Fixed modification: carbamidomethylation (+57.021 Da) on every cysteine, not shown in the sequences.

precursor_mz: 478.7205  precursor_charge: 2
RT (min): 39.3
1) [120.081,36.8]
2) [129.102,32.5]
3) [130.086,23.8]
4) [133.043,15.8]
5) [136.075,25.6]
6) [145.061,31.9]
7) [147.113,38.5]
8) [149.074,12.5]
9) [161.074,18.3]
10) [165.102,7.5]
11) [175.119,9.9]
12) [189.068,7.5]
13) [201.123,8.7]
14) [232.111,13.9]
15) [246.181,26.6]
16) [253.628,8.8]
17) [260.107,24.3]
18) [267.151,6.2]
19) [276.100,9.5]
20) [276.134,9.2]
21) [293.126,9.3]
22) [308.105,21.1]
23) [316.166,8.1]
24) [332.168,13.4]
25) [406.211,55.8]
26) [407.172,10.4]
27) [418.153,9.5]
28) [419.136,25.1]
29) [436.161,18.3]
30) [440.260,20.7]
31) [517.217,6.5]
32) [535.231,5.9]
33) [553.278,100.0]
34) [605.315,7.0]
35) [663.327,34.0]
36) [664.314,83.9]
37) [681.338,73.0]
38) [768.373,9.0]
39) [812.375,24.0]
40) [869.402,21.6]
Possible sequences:
#1 SGMQFCVK (confidence 0.99)
PTMs: only the fixed ones; Chemical formula: C40H65N11O12S2; Calculated monoisotopic mass: 955.4256 Da; Explained intensity: 76%; Bonds covered: 7 of 7; Protein's organism: Homo sapiens; Termini: one end was not made by the enzyme
Peak identities:
immonium F	120.08
y1-18	129.10
y1-17	130.09
immonium C(cam)	133.04
b2	145.06
y1	147.11
int. GM-28	161.07
int. GM	189.07
int. MQ-28	232.11
y2	246.18
int. MQ	260.11
b3	276.10
int. QF	276.13
int. FC	308.11
y3	406.21
int. MQF	407.17
int. QFC	436.16
int. QFCV	535.23
y4	553.28
y5-17	664.31
y5	681.34
y6	812.38
y7	869.40

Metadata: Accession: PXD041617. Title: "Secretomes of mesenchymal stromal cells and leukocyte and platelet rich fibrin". Material from Homo sapiens was analysed. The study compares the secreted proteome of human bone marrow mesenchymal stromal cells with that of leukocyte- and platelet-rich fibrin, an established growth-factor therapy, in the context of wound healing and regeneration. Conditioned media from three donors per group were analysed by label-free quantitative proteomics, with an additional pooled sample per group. Conditions of this sample: material: L-PRF conditioned medium; extract: conditioned medium, 3 kDa ultrafiltration. Protease: trypsin. Acquisition: HCD on LTQ Orbitrap Elite.